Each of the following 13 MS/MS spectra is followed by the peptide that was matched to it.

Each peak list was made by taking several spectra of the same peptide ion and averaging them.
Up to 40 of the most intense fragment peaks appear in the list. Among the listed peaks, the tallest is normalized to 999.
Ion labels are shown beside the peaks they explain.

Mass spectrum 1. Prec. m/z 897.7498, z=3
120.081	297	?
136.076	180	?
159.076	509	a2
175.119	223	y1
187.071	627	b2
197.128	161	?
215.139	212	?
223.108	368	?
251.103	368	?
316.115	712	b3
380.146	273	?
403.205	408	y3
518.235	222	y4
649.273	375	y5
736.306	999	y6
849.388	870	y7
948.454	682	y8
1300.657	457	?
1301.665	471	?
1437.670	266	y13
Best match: DAELSQMQTHISDTSVVLSMDNNR - 0.90
Modified residues: none

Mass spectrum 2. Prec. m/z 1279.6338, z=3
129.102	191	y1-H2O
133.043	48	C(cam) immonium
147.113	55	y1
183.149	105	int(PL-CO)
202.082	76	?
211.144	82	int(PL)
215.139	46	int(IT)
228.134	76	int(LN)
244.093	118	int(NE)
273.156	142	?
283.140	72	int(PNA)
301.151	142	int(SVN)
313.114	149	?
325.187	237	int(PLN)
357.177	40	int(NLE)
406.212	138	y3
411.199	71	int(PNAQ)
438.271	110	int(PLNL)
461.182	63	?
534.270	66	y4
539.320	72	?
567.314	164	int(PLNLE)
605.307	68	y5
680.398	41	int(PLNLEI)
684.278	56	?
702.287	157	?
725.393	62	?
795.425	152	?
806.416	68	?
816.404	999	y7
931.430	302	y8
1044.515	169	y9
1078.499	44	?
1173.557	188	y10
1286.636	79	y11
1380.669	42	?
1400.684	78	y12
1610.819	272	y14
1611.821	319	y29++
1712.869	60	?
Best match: GGVC[+57.0215]GPSPPC[+57.0215]ITTVSVNESLLTPLNLEIDPNAQC[+57.0215]VK - 0.90
Modified residues: carbamidomethylation on C4, carbamidomethylation on C10 and carbamidomethylation on C34

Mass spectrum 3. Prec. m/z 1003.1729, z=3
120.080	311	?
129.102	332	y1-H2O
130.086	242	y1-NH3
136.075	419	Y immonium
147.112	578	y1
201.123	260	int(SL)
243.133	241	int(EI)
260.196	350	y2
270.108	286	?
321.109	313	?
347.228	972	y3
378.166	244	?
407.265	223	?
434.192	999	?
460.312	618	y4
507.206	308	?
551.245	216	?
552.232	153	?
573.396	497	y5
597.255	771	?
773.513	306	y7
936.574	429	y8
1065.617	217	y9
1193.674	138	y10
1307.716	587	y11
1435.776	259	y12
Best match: EAQITDVRQEIEC[+57.0215]QNQEYSLLLSIK - 0.90
Modified residues: carbamidomethylation on C13; Source protein: Keratin, type I cytoskeletal 9 (KRT9, P35527); Protein positions: 420-444

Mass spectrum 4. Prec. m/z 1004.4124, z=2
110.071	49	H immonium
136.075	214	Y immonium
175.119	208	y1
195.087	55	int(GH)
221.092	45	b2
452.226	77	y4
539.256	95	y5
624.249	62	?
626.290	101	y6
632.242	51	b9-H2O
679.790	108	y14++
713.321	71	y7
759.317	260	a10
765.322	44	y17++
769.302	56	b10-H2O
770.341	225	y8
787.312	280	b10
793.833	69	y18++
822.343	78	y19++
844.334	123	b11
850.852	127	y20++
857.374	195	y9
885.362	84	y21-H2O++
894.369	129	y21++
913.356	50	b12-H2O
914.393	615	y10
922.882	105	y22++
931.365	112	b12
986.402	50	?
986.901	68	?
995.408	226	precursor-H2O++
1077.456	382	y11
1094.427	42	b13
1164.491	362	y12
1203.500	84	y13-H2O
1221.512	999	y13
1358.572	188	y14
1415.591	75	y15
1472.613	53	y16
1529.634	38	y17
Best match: YGSGGGGGGHGSYGSGSSSGGYR - 0.99
Modified residues: none; Source protein: Keratin, type II cytoskeletal 1 (KRT1, P04264); Protein positions: 566-588

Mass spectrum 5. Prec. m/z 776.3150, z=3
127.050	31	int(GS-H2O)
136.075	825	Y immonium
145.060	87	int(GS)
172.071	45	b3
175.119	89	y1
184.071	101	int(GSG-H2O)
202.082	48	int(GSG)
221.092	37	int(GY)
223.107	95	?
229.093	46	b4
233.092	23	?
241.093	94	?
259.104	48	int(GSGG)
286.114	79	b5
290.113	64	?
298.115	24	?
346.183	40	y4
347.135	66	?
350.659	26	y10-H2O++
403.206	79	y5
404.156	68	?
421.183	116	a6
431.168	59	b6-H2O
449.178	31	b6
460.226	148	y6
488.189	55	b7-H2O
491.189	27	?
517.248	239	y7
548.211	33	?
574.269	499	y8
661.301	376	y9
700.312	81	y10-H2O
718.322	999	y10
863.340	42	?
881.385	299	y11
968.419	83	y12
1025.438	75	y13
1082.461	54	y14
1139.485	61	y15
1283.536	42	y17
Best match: GGGGGYGSGGSSYGSGGGSYGSGGGGGGGR - 0.99
Modified residues: none; Source protein: Keratin, type II cytoskeletal 1 (KRT1, P04264); Protein positions: 520-549

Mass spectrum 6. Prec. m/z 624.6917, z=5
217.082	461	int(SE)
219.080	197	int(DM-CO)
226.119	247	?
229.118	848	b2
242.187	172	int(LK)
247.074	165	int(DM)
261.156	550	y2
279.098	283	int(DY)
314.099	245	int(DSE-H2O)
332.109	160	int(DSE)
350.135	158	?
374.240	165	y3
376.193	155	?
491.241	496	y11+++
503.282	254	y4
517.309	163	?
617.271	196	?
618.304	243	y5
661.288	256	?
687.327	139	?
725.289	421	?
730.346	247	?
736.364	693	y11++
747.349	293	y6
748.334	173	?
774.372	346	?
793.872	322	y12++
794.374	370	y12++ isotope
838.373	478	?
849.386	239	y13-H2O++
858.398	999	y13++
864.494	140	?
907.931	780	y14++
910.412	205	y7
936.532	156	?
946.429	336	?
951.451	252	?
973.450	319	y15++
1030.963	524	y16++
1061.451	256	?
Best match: LDSELKNMQDMVEDYRNKYEDEINK - 0.99
Modified residues: none; Source protein: Keratin, type II cytoskeletal 1 (KRT1, P04264); Protein positions: 252-276

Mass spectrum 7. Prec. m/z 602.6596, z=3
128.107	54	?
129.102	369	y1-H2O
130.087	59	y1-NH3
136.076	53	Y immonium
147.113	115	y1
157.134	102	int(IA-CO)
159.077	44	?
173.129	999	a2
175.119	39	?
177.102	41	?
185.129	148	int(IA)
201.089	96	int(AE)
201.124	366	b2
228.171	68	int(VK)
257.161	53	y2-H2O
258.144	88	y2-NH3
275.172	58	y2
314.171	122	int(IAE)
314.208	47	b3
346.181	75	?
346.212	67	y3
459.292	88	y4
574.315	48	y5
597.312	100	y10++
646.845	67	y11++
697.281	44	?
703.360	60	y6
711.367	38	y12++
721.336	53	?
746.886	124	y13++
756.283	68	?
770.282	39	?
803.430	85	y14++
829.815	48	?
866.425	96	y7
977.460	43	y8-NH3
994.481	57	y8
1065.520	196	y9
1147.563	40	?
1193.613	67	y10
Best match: SIIAEVKAQYEDIAQK - 0.99
Modified residues: none; Source protein: Keratin, type II cytoskeletal 1 (KRT1, P04264); Protein positions: 349-364

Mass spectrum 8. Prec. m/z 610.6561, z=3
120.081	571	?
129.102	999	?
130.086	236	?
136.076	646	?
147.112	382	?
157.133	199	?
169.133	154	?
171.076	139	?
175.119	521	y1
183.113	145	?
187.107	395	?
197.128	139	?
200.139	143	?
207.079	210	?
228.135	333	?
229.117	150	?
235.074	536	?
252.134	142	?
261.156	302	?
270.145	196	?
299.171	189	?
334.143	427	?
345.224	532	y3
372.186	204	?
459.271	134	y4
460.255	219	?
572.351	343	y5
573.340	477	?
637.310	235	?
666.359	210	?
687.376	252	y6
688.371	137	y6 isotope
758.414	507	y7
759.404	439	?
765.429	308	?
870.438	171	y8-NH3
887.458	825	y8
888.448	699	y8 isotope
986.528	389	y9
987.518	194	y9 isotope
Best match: ELNLRMSVEADINGLR - 0.99
Modified residues: none; Source protein: Keratin, type I cytoskeletal 14 (KRT14, P02533); Protein positions: 207-222

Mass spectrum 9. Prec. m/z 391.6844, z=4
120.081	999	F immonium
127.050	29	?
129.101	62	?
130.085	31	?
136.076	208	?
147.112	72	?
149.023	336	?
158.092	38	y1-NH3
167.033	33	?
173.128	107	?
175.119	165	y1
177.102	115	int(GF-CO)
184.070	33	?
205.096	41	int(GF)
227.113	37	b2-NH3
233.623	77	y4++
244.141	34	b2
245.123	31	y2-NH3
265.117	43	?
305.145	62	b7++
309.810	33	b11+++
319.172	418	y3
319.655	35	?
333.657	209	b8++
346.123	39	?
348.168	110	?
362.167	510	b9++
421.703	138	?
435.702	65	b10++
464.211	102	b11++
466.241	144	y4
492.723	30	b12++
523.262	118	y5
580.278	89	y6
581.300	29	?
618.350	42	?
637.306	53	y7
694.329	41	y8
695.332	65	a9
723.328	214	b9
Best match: SRHGGGGGGFGGGGFGSR - 0.99
Modified residues: none; Source protein: Keratin, type II cytoskeletal 2 epidermal (KRT2, P35908); Protein positions: 44-61

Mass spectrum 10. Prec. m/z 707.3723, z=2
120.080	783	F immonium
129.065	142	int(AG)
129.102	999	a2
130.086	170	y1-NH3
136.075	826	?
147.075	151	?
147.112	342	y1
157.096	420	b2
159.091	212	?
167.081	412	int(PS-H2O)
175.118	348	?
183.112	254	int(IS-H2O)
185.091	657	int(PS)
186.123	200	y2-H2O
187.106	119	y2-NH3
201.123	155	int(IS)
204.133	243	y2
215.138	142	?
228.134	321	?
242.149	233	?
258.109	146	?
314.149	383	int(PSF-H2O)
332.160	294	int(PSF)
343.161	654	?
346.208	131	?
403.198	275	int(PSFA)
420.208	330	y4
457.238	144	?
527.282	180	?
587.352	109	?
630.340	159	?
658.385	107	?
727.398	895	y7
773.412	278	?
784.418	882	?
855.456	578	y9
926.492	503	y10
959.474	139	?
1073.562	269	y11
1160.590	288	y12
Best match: GVPSFAAGPPISEGK - 0.99
Modified residues: none; Source protein: Corneodesmosin (CDSN, Q15517); Protein positions: 335-349

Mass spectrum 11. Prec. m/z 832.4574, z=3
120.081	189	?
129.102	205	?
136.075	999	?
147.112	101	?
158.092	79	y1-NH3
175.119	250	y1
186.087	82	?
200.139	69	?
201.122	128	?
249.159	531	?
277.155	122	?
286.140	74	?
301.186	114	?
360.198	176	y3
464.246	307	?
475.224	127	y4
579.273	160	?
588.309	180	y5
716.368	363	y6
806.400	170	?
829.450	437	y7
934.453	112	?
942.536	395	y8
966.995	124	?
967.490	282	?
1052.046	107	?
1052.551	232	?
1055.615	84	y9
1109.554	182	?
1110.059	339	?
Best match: KNQILNLTTDNANILLQIDNAR - 0.90
Modified residues: none; Source protein: Keratin, type I cytoskeletal 10 (KRT10, P13645); Protein positions: 207-228

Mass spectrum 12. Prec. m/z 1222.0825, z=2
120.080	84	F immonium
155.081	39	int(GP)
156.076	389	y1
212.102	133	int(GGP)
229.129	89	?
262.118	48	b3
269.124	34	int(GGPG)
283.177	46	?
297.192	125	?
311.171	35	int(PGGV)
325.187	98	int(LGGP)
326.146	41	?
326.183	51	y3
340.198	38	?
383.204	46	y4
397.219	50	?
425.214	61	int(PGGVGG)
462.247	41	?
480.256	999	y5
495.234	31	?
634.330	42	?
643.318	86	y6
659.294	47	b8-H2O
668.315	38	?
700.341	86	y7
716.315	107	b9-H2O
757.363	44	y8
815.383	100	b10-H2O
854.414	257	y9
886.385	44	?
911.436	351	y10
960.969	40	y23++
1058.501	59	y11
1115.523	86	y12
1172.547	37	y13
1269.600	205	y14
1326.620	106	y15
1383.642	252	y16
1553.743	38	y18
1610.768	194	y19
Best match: FGGFGGPGGVGGLGGPGGFGPGGYPGGIH - 0.99
Modified residues: none; Source protein: Keratin, type II cytoskeletal 2 epidermal (KRT2, P35908); Protein positions: 123-151

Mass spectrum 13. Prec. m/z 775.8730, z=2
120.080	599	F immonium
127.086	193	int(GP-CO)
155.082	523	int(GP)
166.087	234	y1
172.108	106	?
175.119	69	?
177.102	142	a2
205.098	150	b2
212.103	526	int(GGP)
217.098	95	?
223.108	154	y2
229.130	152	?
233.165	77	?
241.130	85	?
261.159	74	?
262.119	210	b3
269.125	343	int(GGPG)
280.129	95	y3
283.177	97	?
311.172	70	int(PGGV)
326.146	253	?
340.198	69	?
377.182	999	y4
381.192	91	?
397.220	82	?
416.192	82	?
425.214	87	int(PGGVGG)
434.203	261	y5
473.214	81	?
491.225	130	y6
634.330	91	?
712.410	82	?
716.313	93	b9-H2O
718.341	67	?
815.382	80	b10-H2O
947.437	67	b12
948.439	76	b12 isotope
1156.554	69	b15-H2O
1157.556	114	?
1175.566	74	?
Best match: FGGFGGPGGVGGLGGPGGF - 0.99
Modified residues: none; Source protein: Keratin, type II cytoskeletal 2 epidermal (KRT2, P35908); Protein positions: 123-141

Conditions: Origin (species): Homo sapiens. Fragmentation mode: HCD.